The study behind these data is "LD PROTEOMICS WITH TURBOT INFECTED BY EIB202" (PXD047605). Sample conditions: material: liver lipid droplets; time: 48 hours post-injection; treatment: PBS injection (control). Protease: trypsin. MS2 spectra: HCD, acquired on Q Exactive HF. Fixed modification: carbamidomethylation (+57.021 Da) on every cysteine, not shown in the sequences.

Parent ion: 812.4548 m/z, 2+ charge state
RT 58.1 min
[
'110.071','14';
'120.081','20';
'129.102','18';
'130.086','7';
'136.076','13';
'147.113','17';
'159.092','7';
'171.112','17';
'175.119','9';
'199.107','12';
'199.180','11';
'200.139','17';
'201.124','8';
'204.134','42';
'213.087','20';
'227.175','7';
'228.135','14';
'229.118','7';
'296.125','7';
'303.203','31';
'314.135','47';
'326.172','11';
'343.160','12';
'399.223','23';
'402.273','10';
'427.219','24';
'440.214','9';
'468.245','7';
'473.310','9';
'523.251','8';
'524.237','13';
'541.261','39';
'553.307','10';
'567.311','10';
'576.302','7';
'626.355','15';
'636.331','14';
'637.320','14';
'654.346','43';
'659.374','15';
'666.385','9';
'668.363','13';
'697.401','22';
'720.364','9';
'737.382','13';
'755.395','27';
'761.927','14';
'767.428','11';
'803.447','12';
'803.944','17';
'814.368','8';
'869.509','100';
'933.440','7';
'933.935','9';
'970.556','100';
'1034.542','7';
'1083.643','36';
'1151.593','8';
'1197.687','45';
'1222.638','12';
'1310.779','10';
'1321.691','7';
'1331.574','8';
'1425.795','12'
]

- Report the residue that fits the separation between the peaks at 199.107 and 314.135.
  Spacing 115.028 -> aspartate (D), residue mass 115.027.

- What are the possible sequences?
  TPDLNITPLGEAVVGK
ID confidence: very high, 99%
Other candidates: none

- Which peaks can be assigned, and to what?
  y1-H2O = 129.102; y1-NH3 = 130.086; y1 = 147.113; a2 = 171.112; b2 = 199.107; int LN-CO = 200.139; int DL-CO = 201.124; y2 = 204.134; int PD = 213.087; int LN = 228.135; int DL = 229.118; b3-H2O = 296.125; y3 = 303.203; b3 = 314.135; int PDL = 326.172; int DLN = 343.160; a4 = 399.223; y4 = 402.273; b4 = 427.219; int PDLN = 440.214; int PLGEA = 468.245; y5 = 473.310; b5-H2O = 523.251; b5-NH3 = 524.237; b5 = 541.261; int PLGEAV = 567.311; a6 = 626.355; b6-H2O = 636.331; b6-NH3 = 637.320; b6 = 654.346; y7 = 659.374; b7-H2O = 737.382; b7 = 755.395; y15 2+ = 761.927; prec-H2O 2+ = 803.447; prec-NH3 2+ = 803.944; y9 = 869.509; y10 = 970.556; y11 = 1083.643; b11 = 1151.593; y12 = 1197.687; b12 = 1222.638; y13 = 1310.779; b13 = 1321.691; y14 = 1425.795